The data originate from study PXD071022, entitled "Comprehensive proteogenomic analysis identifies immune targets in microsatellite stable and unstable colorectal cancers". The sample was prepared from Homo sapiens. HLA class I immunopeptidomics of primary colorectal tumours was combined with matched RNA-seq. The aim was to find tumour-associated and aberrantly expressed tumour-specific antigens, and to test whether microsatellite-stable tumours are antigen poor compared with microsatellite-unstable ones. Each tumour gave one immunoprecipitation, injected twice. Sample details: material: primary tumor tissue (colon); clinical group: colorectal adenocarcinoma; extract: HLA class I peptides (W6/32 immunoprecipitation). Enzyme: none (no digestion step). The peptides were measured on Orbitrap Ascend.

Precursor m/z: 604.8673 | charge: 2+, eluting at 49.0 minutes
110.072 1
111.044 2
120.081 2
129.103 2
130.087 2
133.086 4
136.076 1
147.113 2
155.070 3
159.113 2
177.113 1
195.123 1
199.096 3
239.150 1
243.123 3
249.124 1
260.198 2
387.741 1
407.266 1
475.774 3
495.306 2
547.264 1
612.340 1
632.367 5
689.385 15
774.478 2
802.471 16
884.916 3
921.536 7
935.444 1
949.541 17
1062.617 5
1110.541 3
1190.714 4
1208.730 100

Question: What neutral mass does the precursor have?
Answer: Mass (neutral) 1207.720 Da, computed as (m/z − 1.00728) × 2.

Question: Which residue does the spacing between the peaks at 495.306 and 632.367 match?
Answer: The distance between the peaks is 137.061, which fits the residue mass of histidine (H), 137.059.

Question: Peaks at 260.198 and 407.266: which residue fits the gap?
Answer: Here the gap is 147.068, a match for phenylalanine (F) with its residue mass of 147.068.

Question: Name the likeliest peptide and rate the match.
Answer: RVAPAHGLFLK - firm, 99%

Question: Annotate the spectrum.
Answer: 110.072: imm H, 120.081: imm F, 129.103: y1-H2O, 130.087: y1-NH3, 147.113: y1, 239.150: b2-NH3, 260.198: y2, 407.266: y3, 495.306: b5, 632.367: b6, 689.385: b7, 774.478: a8, 802.471: b8, 949.541: b9, 1062.617: b10, 1208.730: parent

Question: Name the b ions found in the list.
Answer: b5, b6, b7, b8, b9 and b10.

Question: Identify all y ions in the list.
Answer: y1, y2 and y3.